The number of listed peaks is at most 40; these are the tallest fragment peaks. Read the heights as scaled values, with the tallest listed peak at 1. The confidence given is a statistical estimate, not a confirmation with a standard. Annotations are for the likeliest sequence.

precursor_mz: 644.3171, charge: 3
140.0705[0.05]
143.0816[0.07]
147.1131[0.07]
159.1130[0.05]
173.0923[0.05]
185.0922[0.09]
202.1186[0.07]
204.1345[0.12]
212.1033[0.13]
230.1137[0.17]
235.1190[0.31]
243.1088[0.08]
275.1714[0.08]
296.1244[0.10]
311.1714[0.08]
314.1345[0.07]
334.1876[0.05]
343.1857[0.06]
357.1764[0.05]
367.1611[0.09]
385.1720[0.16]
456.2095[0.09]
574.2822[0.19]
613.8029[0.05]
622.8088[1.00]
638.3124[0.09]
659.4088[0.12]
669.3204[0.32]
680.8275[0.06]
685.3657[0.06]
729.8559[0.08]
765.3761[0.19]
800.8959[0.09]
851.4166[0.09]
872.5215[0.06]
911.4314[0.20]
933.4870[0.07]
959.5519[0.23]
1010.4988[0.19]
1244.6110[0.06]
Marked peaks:
143.0816 int. AA
147.1131 y1
173.0923 int. TA
202.1186 a2
204.1345 y2
212.1033 b2-H2O
230.1137 b2
235.1190 int. PH
275.1714 y3
314.1345 b3-NH3
334.1876 int. PHV
357.1764 int. AAVD
385.1720 b4-NH3
574.2822 y10++
613.8029 y11-H2O++
622.8088 y11++
638.3124 precursor-H2O+++
669.3204 b7-H2O
680.8275 b13-H2O++
729.8559 y13++
765.3761 y14++
800.8959 y15++
851.4166 y16++
911.4314 y8
1010.4988 y9
1244.6110 y11
Interpretation: QTTAAVDPHVTEQFMAGK
Match probability: 99%
Runners-up: n/a
Modified residues: none
Theoretical neutral mass: 1929.9255 Da
Backbone bonds with an ion: 11 of 17
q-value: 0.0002

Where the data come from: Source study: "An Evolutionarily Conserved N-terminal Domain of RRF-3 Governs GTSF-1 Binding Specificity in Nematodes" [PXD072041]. The study's record names Caenorhabditis briggsae and Pristionchus pacificus. The study tests whether the nematode GTSF-1 binds the RNA-dependent RNA polymerase RRF-3, rather than PIWI, across nematode species, and maps the binding domain. Immunoprecipitation with mass spectrometry of GTSF-1 from gravid adult lysates of C. briggsae and P. pacificus was compared with rabbit IgG control pull-downs or gtsf-1 deletion animals, with 4 biological replicates. Experimental condition: material: whole animals (gravid adults); genotype: wild type; treatment: IgG control (rabbit IgG); time: adult; extract: immunoprecipitation. Cleavage enzyme: trypsin. Fragmentation by HCD; spectra measured on Q Exactive Plus.